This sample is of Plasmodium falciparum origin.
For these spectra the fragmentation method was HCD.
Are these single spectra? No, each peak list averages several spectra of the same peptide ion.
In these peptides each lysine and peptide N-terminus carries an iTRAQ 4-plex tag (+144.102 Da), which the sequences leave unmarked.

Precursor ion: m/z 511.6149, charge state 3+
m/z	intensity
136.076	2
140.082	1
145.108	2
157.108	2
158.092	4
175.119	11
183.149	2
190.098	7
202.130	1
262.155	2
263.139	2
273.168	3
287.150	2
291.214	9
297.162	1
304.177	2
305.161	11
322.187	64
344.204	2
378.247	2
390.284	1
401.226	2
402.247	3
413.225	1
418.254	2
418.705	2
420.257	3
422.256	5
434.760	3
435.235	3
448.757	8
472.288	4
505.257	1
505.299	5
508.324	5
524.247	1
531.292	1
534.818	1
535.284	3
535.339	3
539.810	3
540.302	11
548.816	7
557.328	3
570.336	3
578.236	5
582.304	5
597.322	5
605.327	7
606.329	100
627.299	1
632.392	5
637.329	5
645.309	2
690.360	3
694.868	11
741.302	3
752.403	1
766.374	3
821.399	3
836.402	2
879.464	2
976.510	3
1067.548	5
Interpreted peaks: [(145.11, "cleaved tag"), (157.11, "y1-H2O"), (158.09, "y1-NH3"), (175.12, "y1"), (202.13, "b1"), (273.17, "b2"), (304.18, "y2-H2O"), (305.16, "y2-NH3"), (322.19, "y2"), (344.20, "b3"), (401.23, "b4"), (448.76, "b8^2"), (505.30, "b9^2"), (524.25, "y4"), (539.81, "b10-H2O^2"), (540.30, "b5-NH3"), (548.82, "b10^2"), (557.33, "b5"), (597.32, "b11-H2O^2"), (606.33, "b11^2"), (637.33, "y5"), (766.37, "y6"), (879.46, "y7"), (976.51, "y8")]
Match: GAAGRPLELSDFR
ID confidence: almost certain, 99%
Modifications: only the fixed ones | Theoretical neutral mass: 1531.8229 Da | Matched intensity: 67% | Bonds covered: 12 of 12 | Order taken from the database: none